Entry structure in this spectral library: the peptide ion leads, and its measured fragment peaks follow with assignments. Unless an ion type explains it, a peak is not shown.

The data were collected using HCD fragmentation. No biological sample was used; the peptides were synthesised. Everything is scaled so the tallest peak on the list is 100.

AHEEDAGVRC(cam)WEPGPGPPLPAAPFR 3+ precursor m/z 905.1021
```text
110.071:24 "imm H"
127.086:5 "internal PG-CO"
155.081:15 "internal PG"
175.119:13 "y1"
181.109:19 "a2"
209.103:100 "b2"
249.097:5 "internal HE-H2O"
252.135:5 "internal PGP"
267.109:9 "internal HE"
308.197:8 "internal PPL"
309.156:15 "internal PGPG"
320.133:7 "b3-H2O"
329.688:6 "y6++"
338.144:27 "b3"
402.215:17 "y3-NH3"
419.238:13 "y3"
467.190:7 "b4"
483.282:37 "y9++"
490.279:7 "y4"
560.316:13 "y11++"
582.221:10 "b5"
637.362:6 "y13++"
637.861:8 "y13++ isotope"
658.367:51 "y6"
720.811:7 "b12++"
771.459:6 "y7"
865.882:5 "b16-H2O++"
868.507:36 "y8"
965.564:33 "y9"
1022.579:16 "y10"
1031.040:8 "y19++"
1066.549:31 "y20++"
1119.631:20 "y11"
1176.666:11 "y12"
1177.666:11 "y12 isotope"
1188.591:17 "y22++"
1244.109:11 "y23-H2O++"
1253.107:38 "y23++"
1273.706:44 "y13"
1412.598:15 "a12"
1440.599:22 "b12"
1594.689:6 "b14"
1595.699:6 "b14 isotope"
```
Probability: 99%